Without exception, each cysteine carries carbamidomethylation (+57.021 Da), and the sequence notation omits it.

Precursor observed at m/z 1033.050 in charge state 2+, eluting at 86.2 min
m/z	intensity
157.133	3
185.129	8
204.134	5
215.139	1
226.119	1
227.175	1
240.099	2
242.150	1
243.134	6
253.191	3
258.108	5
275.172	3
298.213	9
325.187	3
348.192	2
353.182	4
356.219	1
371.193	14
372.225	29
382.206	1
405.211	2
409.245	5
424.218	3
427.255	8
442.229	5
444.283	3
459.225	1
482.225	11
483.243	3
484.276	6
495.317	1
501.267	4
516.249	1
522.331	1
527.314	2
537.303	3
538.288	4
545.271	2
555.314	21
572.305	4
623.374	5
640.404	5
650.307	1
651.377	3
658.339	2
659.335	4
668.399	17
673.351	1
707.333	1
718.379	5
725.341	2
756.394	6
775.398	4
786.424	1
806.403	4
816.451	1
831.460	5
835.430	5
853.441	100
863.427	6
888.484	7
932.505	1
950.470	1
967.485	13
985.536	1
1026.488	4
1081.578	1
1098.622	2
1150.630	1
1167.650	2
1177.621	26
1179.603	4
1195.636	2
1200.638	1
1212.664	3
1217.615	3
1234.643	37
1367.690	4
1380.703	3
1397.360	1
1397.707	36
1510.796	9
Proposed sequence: ALLEQIYGPLNPPSAQ[+0.9840]PAGK, almost certain
PTMs: deamidation on Q16; Molecular formula: C94H149N23O29; Monoisotopic mass: 2064.0892 Da; Backbone bonds with an ion: 17 of 19; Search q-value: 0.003
Peak labels: 853.441 -> y9, 1234.643 -> y13, 1397.707 -> y14, 372.225 -> y4, 1177.621 -> y12, 555.314 -> b5, 668.399 -> b6, 371.193 -> internal LEQ, 967.485 -> y10, 482.225 -> internal PPSAQ[+0.9840], 1510.796 -> y15, 298.213 -> b3, 185.129 -> b2, 427.255 -> b4, 888.484 -> b8, 756.394 -> y8, 243.134 -> internal LE, 484.276 -> internal LLEQ, 640.404 -> a6, 831.460 -> b7, 835.430 -> y9-H2O, 409.245 -> b4-H2O, 204.134 -> y2, 258.108 -> internal EQ, 501.267 -> y5, 353.182 -> internal PPSA, 538.288 -> b5-NH3, 572.305 -> y6, 659.335 -> y7, 537.303 -> b5-H2O, 325.187 -> internal PLN, 275.172 -> y3, 1217.615 -> y13-NH3, 157.133 -> a2, 1212.664 -> b11, 651.377 -> b6-NH3, 1195.636 -> b11-NH3, 240.099 -> internal EQ-H2O, 1098.622 -> b10, 405.211 -> internal QIY, 227.175 -> internal LL, 215.139 -> internal LE-CO, 985.536 -> b9, 242.150 -> internal QI, 226.119 -> internal PAG, 356.219 -> internal LLE, 382.206 -> internal GPLN

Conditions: Origin (species): Methylocystis hydrogenophila. Sample conditions: strain: SC2; material: cells. The peptides come from proteins digested with trypsin. Spectrometer: Q Exactive.